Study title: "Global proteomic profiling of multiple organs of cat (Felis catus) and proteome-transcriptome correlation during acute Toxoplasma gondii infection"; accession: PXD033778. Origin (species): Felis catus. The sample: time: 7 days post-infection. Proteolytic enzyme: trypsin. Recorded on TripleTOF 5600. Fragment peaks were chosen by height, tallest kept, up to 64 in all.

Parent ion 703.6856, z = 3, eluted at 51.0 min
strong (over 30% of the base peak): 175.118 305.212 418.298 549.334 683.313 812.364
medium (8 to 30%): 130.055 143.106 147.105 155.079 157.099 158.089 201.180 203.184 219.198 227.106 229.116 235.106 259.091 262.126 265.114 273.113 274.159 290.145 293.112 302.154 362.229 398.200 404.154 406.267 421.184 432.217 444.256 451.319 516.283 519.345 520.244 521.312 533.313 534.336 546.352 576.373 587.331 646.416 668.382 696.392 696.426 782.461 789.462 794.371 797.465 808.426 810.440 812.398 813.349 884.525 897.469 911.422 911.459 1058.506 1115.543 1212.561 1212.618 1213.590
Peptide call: [+304.2054]-LMFNSPGFVEYVMDR, very strong
Mods: an iTRAQ 8-plex tag on the N-terminus; Precursor mass error: -1.3 ppm; Backbone bonds with an ion: 13 of 14; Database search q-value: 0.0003; Species: Felis catus; Residues the ladder does not order: P6-G7
Identified fragments: 155.08 PG internal, 158.09 y1-NH3, 175.12 y1, 229.12 VE internal, 273.11 y2-NH3, 290.15 y2, 293.11 EY internal, 305.21 whole tag, 404.15 y3-NH3, 418.30 b1, 421.18 y3, 520.24 y4, 549.33 b2, 683.31 y5, 696.39 b3, 810.44 b4, 812.36 y6, 897.47 b5, 911.42 y7, 1058.51 y8, 1212.56 y10